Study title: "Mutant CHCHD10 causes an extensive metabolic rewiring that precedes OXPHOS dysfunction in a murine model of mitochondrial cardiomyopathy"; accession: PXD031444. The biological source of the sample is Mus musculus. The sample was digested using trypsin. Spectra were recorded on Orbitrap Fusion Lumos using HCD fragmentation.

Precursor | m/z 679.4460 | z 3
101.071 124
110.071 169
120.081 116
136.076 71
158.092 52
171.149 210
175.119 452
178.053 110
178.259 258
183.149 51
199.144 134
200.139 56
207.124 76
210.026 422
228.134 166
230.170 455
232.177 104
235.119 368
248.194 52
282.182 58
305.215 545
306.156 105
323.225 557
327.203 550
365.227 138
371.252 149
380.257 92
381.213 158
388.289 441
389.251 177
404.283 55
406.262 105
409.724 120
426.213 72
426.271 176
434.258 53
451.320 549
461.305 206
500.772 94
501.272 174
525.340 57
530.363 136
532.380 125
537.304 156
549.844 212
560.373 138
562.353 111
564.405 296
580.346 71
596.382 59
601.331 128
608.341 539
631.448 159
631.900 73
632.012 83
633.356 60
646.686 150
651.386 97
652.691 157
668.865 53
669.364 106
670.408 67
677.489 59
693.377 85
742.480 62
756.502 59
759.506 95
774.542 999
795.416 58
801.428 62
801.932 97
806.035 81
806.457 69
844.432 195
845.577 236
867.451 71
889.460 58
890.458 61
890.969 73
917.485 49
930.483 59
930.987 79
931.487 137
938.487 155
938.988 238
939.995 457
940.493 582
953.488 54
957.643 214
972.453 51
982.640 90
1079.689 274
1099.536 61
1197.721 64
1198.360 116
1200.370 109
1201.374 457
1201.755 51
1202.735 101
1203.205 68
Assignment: VVQVVK[TMTpro]PHAPLIK[TMTpro] [99%]
Share of listed intensity explained: 32% | Bonds covered: 11 of 12 | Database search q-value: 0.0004 | Precursor neutral mass: 2035.316 Da | Stretches of unproven order: none
Peak assignments:
451.320 y(1)+ +K[TMTpro]
564.405 y(2)+ +I
677.489 y(3)+ +L
774.542 y(4)+ +P
845.577 y(5)+ +A
982.640 y(6)+ +H
1079.689 y(7)+ +P
756.502 y(8)++ +K[TMTpro]
806.035 y(9)++ +V
199.144 b(2)+ +VV
327.203 b(3)+ +Q
426.271 b(4)+ +V
525.340 b(5)+ +V
957.643 b(6)+ +K[TMTpro]
596.382 b(8)++ +PH
631.900 b(9)++ +A
171.149 a(2)+
282.182 internal-APL
306.156 internal-PHA
631.448 internal-VVK[TMTpro]
759.506 internal-QVVK[TMTpro]
101.071 Imm-Q
110.071 Imm-H
305.215 intact tag